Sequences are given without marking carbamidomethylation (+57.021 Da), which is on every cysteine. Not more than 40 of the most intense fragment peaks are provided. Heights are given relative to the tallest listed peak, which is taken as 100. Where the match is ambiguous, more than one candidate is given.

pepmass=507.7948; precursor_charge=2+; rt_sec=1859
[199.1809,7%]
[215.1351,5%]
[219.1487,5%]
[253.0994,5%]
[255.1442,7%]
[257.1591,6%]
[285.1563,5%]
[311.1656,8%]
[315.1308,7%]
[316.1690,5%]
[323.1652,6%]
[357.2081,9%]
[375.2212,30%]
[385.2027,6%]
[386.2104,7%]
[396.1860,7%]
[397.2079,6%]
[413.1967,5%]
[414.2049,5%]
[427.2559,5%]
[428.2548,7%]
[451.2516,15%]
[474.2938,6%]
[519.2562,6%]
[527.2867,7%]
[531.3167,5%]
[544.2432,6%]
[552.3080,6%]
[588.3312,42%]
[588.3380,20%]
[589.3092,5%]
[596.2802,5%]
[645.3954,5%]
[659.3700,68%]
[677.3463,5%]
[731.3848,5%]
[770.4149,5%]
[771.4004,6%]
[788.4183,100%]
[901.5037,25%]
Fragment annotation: y3 +LDK 375.2212; y4 +V 474.2938; y5 +G 531.3167; y6 +G 588.3380; y7 +A 659.3700; y8 +E 788.4183; y9 +L 901.5037; y9^2 451.2516; b4 427.2559; y5-18^2 257.1591; y8-18 770.4149; y8-17 771.4004; a2 199.1809; internal AGGV 285.1563; internal EAGG 315.1308
What it could be:
- LLEAGGVLDK | 0.99
Mods: none
Formula: C45H79N11O15
Error: -0.7 ppm
Backbone bonds with an ion: 7 of 9
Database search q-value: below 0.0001
Protein match: ATP-dependent DNA helicase (CCNA_00694, A0A0H3C6D8)
Organism: Caulobacter vibrioides

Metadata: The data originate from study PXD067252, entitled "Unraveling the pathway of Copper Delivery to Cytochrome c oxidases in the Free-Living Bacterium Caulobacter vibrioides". The sample originates from Caulobacter vibrioides NA1000. The proteins were cleaved with trypsin. The instrument in this experiment was timsTOF Pro.